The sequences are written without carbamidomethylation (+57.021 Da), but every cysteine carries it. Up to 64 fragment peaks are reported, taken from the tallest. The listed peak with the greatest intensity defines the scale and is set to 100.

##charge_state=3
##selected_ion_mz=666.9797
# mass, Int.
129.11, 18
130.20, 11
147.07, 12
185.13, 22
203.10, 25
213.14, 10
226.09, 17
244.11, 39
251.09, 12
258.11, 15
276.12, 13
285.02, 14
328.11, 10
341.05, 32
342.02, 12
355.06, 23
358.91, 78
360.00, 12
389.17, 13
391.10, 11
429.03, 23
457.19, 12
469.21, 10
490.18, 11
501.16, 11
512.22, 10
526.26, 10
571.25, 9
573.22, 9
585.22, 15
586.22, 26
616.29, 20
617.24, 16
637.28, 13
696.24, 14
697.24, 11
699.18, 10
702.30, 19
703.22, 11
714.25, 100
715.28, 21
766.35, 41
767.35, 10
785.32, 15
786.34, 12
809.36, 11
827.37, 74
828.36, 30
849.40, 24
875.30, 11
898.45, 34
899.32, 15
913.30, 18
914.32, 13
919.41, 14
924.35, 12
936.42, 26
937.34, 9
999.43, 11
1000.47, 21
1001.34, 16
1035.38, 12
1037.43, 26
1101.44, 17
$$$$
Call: KPTEEEIATSM[Oxidation]EM[Oxidation]TIEK
Match probability: 0.99
PTMs: oxidation on M11 and oxidation on M13
Monoisotopic mass: 1997.9173 Da
Precursor error: -0.0 ppm
Intensity explained: 50%
Protein: RNA polymerase sigma factor SigA (sigA, Q10UV2)
Position in protein: 252-268
Measured neutral mass: 1997.917 Da
Explained peaks: y1 147.07 | y2 276.12 | y3 389.17 | y4 490.18 | y5 637.28 | y6 766.35 | y7 913.30 | y7 2+ 457.19 | y8 1000.47 | y8 2+ 501.16 | y9 1101.44 | y16 2+ 936.42 | b2 226.09 | b5 585.22 | b6 714.25 | b7 827.37 | b8 898.45 | b9 999.43 | y1-H2O 129.11 | y2-H2O 258.11 | b6-H2O 696.24 | b7-H2O 809.36 | b6 isotope 715.28 | y6 isotope 767.35 | b7 isotope 828.36 | b8 isotope 899.32 | y7 isotope 914.32 | y8 isotope 1001.34

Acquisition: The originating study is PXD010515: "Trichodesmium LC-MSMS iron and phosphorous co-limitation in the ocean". Source organism: Trichodesmium erythraeum IMS101. Proteolysis was carried out with trypsin. Instrument = Orbitrap Fusion. The fragment scans are low resolution (about ±0.5 m/z).